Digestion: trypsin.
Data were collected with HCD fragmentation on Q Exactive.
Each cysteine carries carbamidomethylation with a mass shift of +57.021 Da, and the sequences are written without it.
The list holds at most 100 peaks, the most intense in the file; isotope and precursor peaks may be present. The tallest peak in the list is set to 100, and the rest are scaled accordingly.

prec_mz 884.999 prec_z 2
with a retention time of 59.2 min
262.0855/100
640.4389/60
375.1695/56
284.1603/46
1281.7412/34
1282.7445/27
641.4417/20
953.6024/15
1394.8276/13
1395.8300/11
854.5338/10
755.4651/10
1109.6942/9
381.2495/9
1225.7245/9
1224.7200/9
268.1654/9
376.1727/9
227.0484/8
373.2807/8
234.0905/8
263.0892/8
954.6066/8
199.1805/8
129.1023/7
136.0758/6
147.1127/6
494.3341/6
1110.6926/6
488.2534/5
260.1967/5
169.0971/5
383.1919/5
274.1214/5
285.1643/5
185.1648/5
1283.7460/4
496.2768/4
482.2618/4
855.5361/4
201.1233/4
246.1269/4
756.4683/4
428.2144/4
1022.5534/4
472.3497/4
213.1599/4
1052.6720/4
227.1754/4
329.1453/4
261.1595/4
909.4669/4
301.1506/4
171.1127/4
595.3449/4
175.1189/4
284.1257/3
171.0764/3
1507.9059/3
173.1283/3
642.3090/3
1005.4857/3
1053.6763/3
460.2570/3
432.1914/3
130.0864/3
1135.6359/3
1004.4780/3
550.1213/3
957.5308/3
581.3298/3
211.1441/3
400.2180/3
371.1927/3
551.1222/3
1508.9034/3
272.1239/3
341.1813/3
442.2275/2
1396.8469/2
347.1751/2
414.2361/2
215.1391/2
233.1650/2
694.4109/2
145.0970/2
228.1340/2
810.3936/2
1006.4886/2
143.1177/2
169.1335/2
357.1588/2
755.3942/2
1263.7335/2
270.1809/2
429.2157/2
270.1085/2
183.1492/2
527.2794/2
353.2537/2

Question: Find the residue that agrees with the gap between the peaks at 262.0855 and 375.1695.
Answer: Delta = 113.0840; match: leucine or isoleucine (L/I) (residue mass 113.0841).

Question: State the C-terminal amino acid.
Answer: Lysine (K)

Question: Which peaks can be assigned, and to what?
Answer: 147.1127: y1, 260.1967: y2, 373.2807: y3, 472.3497: y4, 640.4389: y6, 755.4651: y7, 854.5338: y8, 953.6024: y9, 1052.6720: y10, 1109.6942: y11, 1224.7200: y12, 1281.7412: y13, 1394.8276: y14, 1507.9059: y15, 262.0855: b2, 375.1695: b3, 488.2534: b4, 129.1023: y1-H2O, 130.0864: y1-NH3, 1263.7335: y13-H2O, 357.1588: b3-H2O, 234.0905: a2, 347.1751: a3, 460.2570: a4, 143.1177: int(IG-CO), 169.0971: int(PA), 171.1127: int(IG), 185.1648: int(VL-CO), 199.1805: int(II-CO), 213.1599: int(VL), 227.1754: int(II), 246.1269: int(CI-CO), 268.1654: int(PAV), 272.1239: int(N[Deamidated]GV), 274.1214: int(CI), 284.1257: int(DPA), 329.1453: int(GN[Deamidated]GV), 371.1927: int(N[Deamidated]GVV), 381.2495: int(PAVL), 383.1919: int(VDPA), 494.3341: int(PAVLL), 263.0892: b2 M+1, 376.1727: b3 M+1, 641.4417: y6 M+1, 756.4683: y7 M+1, 855.5361: y8 M+1, 954.6066: y9 M+1, 1053.6763: y10 M+1, 1110.6926: y11 M+1, 1225.7245: y12 M+1, 1282.7445: y13 M+1, 1283.7460: y13 M+2, 1395.8300: y14 M+1, 1508.9034: y15 M+1

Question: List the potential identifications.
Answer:
- TCIIGN[Deamidated]GVVVDPAVLLK, 0.99